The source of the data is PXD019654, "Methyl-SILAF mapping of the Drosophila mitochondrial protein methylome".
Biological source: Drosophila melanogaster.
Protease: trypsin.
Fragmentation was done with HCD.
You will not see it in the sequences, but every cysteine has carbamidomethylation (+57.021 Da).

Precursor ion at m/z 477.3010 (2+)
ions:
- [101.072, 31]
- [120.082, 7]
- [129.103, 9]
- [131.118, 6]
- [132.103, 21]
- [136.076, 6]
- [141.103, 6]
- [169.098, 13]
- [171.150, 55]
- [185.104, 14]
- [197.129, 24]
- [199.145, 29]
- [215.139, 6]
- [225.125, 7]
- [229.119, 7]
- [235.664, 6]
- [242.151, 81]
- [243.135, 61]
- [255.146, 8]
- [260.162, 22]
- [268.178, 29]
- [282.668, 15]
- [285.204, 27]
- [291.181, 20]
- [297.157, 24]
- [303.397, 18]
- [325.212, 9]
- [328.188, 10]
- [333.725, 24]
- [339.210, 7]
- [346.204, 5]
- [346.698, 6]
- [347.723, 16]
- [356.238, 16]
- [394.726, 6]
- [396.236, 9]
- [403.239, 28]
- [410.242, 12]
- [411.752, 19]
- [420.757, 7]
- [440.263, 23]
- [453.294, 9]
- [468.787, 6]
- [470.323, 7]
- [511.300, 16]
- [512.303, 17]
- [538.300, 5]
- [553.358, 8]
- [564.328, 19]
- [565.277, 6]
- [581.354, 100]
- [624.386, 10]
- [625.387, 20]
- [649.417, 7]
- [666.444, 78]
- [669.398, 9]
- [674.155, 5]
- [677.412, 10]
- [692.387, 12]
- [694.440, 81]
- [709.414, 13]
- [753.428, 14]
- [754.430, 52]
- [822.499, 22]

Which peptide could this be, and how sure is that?
KRPAQIQL
Confidence: 99%

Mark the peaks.
* 581.354 = b5+
* 694.440 = b6+
* 242.151 = y2-H2O+
* 666.444 = a6+
* 243.135 = y2-NH3+
* 101.072 = immonium Q
* 268.178 = b2-NH3+
* 403.239 = b7-NH3++
* 285.204 = b2+
* 297.157 = int(PAQ)
* 260.162 = y2+
* 822.499 = b7+
* 132.103 = y1+
* 291.181 = b5++
* 564.328 = b5-NH3+
* 411.752 = b7++
* 347.723 = b6++
* 282.668 = b5-NH3++
* 169.098 = int(PA)
* 410.242 = int(PAQI)
* 677.412 = b6-NH3+
* 669.398 = y6+
* 453.294 = b4+
* 553.358 = a5+
* 339.210 = b6-NH3++
* 468.787 = precursor-NH3++
* 141.103 = int(PA-CO)
* 538.300 = int(PAQIQ)
Probably mixed in: VVEIAPAPR, 2+, precursor 476.29. Ions: b2+ 199.145, b3+ 328.188, y4+ 440.263, y5+ 511.300, y6+ 624.386, y7+ 753.428